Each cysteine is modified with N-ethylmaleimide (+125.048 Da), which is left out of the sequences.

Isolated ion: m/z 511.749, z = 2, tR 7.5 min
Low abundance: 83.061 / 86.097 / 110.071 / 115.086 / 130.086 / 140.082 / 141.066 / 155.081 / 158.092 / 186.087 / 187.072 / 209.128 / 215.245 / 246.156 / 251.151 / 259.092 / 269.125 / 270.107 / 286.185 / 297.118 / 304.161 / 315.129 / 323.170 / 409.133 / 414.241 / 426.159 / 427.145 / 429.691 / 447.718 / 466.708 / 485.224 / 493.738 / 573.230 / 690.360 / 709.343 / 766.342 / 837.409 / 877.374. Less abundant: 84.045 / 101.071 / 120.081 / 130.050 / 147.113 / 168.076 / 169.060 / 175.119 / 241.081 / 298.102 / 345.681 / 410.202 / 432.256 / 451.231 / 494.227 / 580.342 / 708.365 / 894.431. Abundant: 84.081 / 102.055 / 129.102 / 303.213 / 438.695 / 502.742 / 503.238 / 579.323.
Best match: QGEEFERK (99%)
PTMs: none
Molecular formula: C43H67N13O16
Theoretical neutral mass: 1021.4829 Da
Explained intensity: 81%
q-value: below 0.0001
Order not shown by the fragments: none
Ions assigned:
- imm. E-H2O, 84.045
- imm. K-NH3, 84.081
- a1, 101.071
- imm. E, 102.055
- imm. F, 120.081
- y1-H2O, 129.102
- y1-NH3, 130.086
- y1, 147.113
- a2, 158.092
- b2-H2O, 168.076
- b2-NH3, 169.060
- b2, 186.087
- int(GE), 187.072
- int(EE-H2O), 241.081
- int(EE), 259.092
- y2-NH3, 286.185
- b3-H2O, 297.118
- b3-NH3, 298.102
- y2, 303.213
- b3, 315.129
- y5-H2O²⁺, 345.681
- y6-H2O²⁺, 410.202
- y3-H2O, 414.241
- b4-H2O, 426.159
- b4-NH3, 427.145
- b7-H2O²⁺, 429.691
- y3, 432.256
- b7²⁺, 438.695
- y7²⁺, 447.718
- prec-H2O²⁺, 502.742
- prec-NH3²⁺, 503.238
- b5-H2O, 573.230
- y4, 579.323
- y5-H2O, 690.360
- y5, 708.365
- y6, 837.409
- y7, 894.431

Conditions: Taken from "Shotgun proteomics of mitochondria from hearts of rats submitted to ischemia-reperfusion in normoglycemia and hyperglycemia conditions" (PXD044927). Species sampled: Rattus norvegicus. Recorded for this sample: material: cardiac mitochondria; treatment: ex vivo ischemia-reperfusion; medium: hyperglycemic Krebs-Henseleit buffer. The peptides result from digestion with trypsin. Which instrument? Q Exactive HF.